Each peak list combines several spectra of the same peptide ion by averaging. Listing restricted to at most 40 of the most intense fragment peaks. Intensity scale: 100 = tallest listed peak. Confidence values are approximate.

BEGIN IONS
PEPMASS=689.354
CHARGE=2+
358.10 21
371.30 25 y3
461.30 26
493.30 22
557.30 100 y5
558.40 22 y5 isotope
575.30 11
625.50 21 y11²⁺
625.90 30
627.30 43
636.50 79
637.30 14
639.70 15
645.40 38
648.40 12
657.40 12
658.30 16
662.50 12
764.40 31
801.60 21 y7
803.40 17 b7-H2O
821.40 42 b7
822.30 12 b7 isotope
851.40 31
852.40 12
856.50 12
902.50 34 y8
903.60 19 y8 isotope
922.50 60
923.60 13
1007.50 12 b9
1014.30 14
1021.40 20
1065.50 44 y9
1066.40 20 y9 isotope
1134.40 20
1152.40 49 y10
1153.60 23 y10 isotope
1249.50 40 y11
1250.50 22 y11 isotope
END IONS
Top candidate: KPSYTEDSVPVR
Conf.: 0.99
Modifications: none
Share of listed intensity explained: 48%
Protein's organism: Schizosaccharomyces pombe

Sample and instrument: Derived from Schizosaccharomyces pombe. Which fragmentation method? CID. The fragment scans are low resolution (about ±0.5 m/z).